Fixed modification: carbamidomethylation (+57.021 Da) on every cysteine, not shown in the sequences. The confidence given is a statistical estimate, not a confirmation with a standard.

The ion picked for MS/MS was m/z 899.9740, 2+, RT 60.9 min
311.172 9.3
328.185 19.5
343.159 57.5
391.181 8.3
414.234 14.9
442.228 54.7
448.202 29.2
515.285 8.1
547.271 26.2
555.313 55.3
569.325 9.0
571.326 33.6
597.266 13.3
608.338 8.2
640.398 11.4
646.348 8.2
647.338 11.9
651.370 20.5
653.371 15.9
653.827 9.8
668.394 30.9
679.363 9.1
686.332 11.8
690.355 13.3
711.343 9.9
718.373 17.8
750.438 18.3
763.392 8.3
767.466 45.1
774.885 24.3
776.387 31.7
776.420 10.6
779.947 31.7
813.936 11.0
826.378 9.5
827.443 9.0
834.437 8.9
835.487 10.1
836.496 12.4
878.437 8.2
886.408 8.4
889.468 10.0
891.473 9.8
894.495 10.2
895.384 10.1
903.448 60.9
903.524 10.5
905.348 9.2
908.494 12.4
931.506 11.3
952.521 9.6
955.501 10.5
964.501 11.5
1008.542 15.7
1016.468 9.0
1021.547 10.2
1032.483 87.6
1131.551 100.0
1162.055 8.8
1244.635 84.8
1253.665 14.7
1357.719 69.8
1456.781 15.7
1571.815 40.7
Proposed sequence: NIDVLLVEQEVVGDEK
How sure: very high, 99%
Modified residues: none
Theoretical neutral mass: 1797.9360 Da
Error: -1.4 ppm
Matched intensity: 63%
Bond coverage: 10 of 15
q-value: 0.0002
Observed mass: 1797.933 Da
Fragment ions:
328.19,internal-IDV
343.16,b3
391.18,y3
414.23,a4
442.23,b4
448.20,y4
547.27,y5
555.31,b5
640.40,a6
651.37,b6-NH3
668.39,b6
679.36,y12²⁺
750.44,b7-NH3
767.47,b7
834.44,y15-NH3²⁺
886.41,y8-NH3
903.45,y8
1032.48,y9
1131.55,y10
1244.64,y11
1357.72,y12
1456.78,y13
1571.82,y14

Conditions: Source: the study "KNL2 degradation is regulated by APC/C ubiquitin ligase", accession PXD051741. Sampled organism(s): Arabidopsis thaliana. Conditions of this sample: extract: IgG bead affinity purification, in-gel tryptic digest. Proteolysis was carried out with trypsin. The instrument in this experiment was maXis.